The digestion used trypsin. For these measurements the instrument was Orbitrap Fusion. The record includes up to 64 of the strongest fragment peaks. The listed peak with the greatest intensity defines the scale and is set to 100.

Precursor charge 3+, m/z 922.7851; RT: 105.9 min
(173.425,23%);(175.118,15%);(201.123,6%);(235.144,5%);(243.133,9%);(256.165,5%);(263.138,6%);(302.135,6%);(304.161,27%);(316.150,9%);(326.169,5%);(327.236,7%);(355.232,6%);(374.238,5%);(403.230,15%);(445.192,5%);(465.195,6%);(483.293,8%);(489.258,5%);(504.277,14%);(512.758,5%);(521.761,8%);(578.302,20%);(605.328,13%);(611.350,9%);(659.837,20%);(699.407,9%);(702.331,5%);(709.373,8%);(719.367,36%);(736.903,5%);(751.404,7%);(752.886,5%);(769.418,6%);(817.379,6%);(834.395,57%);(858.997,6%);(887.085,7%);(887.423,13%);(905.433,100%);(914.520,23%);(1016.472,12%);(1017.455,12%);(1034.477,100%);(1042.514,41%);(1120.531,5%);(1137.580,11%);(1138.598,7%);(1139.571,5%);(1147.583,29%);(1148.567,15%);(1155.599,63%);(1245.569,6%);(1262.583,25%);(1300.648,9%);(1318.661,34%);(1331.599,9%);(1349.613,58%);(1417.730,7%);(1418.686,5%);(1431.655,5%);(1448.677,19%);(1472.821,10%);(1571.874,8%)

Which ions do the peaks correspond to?
y1 (175.118); y2 (304.161); y3 (403.230); y4 (504.277); y5 (605.328); y6 (719.367); y7 (834.395); y8 (905.433); y9 (1034.477); y11 (1262.583); y12 (1349.613); y13 (1448.677); b3 (256.165); b4 (355.232); b5 (483.293); b6 (611.350); b8 (769.418); b11 (1042.514); b12 (1155.599); b13 (1318.661); b14 (1417.730); y8-H2O (887.423); y9-H2O (1016.472); y9-NH3 (1017.455); y11-NH3 (1245.569); y12-H2O (1331.599); y13-NH3 (1431.655); b8-H2O (751.404); b12-H2O (1137.580); b13-H2O (1300.648); a4 (327.236); internal-TV (201.123); internal-YV-CO (235.144); internal-LE (243.133); internal-YV (263.138); internal-VSD (302.135); internal-SDL (316.150); internal-SDLE (445.192); internal-YVSD (465.195)

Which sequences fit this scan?
VVGVQQGTTGDLYVSDLEADNTTVER
Match confidence: 0.99
Runners-up: none found